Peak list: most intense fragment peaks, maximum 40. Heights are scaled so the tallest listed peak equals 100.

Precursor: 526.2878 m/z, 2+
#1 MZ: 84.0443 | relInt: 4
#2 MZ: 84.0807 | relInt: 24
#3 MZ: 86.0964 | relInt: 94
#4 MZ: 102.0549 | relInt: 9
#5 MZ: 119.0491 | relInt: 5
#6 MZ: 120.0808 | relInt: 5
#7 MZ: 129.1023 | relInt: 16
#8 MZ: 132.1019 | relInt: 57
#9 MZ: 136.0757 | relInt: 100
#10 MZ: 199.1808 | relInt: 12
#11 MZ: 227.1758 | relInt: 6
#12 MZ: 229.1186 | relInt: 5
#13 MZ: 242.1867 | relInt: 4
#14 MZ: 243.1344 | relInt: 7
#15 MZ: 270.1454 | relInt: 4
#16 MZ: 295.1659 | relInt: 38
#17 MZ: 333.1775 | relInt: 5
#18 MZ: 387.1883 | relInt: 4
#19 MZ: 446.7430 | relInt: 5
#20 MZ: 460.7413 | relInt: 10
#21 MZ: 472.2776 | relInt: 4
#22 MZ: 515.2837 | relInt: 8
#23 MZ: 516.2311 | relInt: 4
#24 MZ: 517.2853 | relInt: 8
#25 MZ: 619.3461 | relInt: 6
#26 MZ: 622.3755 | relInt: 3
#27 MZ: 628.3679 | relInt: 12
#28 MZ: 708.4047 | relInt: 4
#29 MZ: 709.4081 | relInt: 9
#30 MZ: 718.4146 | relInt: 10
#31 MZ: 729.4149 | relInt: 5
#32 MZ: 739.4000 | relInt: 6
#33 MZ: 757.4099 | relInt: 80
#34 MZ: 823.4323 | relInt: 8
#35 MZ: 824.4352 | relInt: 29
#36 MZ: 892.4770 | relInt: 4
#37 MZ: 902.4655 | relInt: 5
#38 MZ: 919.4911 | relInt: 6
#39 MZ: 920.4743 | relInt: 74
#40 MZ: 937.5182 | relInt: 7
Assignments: 84.0443 [imm(E-H2O)]; 84.0807 [imm(K-NH3)]; 86.0964 [imm(L/I)]; 102.0549 [imm(E)]; 132.1019 [y1]; 136.0757 [imm(Y)]; 229.1186 [int(DL)]; 242.1867 [b2]; 243.1344 [int(LE)]; 295.1659 [y2]; 387.1883 [int(LGTD)]; 460.7413 [b8 2+]; 515.2837 [b5]; 517.2853 [p-H2O 2+]; 628.3679 [b6]; 729.4149 [a7]; 739.4000 [b7-H2O]; 757.4099 [b7]; 892.4770 [a8]; 902.4655 [b8-H2O]; 920.4743 [b8]
Proposed peptides:
* KLGTDLEYL (0.99)
Chemical formula: C48H78N10O16
Monoisotopic mass: 1050.5597 Da
Mass error: +1.3 ppm
Intensity explained: 79%
Cleavages seen: 5 of 8
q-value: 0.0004
From protein: UDP-N-acetylglucosamine--peptide N-acetylglucosaminyltransferase 110 kDa subunit (OGT, O15294)
Protein positions: 982-990
Species: Homo sapiens
Order taken from the database: K1-L2, G3-D5

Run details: Sampled organism(s): Homo sapiens. Sample details: run type: fraction series; strain: SK-N-MC expressing HLA-A*02:01; material: cells; health: Ewing sarcoma; treatment: interferon gamma; dose: 100 IU/mL; time: 24 h; extract: HLA class I peptides (bb7.2 immunoprecipitation); fraction: 3. Which protease was used? None; the peptides were measured undigested. Instrument and fragmentation method: Orbitrap Fusion, HCD.